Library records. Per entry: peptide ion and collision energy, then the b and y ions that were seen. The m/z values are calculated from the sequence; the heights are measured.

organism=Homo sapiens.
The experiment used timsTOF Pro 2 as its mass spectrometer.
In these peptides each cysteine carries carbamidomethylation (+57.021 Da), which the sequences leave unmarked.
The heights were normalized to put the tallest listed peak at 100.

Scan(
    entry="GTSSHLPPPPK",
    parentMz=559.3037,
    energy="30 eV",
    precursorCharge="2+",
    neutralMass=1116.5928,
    m_z=np.array([244.1656, 341.2183, 438.2711, 470.1994, 535.3239, 583.2834, 648.4079, 680.3362, 777.3890, 872.4988, 874.4418, 959.5309]),
    abundance=np.array([24, 65, 88, 33, 90, 100, 40, 47, 46, 16, 32, 9]),
    annotation=["y2", "y3", "y4", "b5", "y5", "b6", "y6", "b7", "b8", "y8", "b9", "y9"]
)

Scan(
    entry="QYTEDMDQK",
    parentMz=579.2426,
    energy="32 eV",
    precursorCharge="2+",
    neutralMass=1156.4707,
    m_z=np.array([275.1714, 390.1983, 521.2388, 522.2195, 636.2657, 637.2464, 765.3083, 768.2869, 866.3560, 1029.4193]),
    abundance=np.array([84, 70, 68, 44, 93, 42, 63, 37, 86, 100]),
    annotation=["y2", "y3", "y4", "b4", "y5", "b5", "y6", "b6", "y7", "y8"]
)

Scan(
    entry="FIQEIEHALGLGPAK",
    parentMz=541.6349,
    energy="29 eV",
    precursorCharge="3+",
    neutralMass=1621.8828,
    m_z=np.array([218.1499, 315.2027, 372.2242, 432.2585, 485.3082, 496.7798, 541.2875, 542.3297, 553.3218, 617.8431, 631.3450, 655.4138, 681.8724, 726.4509, 738.4145, 863.5098, 992.5524]),
    abundance=np.array([79, 72, 96, 100, 49, 85, 43, 42, 100, 87, 16, 63, 96, 21, 66, 66, 16]),
    annotation=["y2", "y3", "y4", "y9^2", "y5", "y10^2", "b9^2", "y6", "y11^2", "y12^2", "b5", "y7", "y13^2", "y8", "y14^2", "y9", "y10"]
)

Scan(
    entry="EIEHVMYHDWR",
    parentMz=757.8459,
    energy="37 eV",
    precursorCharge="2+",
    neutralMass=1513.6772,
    m_z=np.array([361.1983, 372.1765, 476.2252, 509.2354, 608.3038, 613.2841, 739.3444, 776.3475, 902.4077, 907.3879, 1006.4564, 1039.4666, 1154.4935, 1272.5579]),
    abundance=np.array([100, 22, 21, 42, 56, 31, 6, 18, 6, 27, 19, 12, 12, 13]),
    annotation=["y2", "b3", "y3", "b4", "b5", "y4", "b6", "y5", "b7", "y6", "y7", "b8", "b9", "y9"]
)

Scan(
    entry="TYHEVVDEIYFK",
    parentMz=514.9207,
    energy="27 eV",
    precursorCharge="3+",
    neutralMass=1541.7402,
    m_z=np.array([294.1812, 402.1772, 407.7027, 457.2369, 457.2445, 531.2198, 570.3286, 630.2882, 699.3712, 721.3535, 729.3566, 814.3981, 844.3835, 973.4261]),
    abundance=np.array([45, 56, 60, 100, 85, 64, 34, 91, 35, 11, 59, 51, 71, 24]),
    annotation=["y2", "b3", "y6^2", "y7^2", "y3", "b4", "y4", "b5", "y5", "y11^2", "b6", "y6", "b7", "b8"]
)

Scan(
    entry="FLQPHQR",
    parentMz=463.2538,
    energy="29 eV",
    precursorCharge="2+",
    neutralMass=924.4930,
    m_z=np.array([261.1598, 303.1775, 389.2183, 440.2365, 537.2892, 665.3478, 778.4318]),
    abundance=np.array([12, 6, 9, 19, 100, 32, 12]),
    annotation=["b2", "y2", "b3", "y3", "y4", "y5", "y6"]
)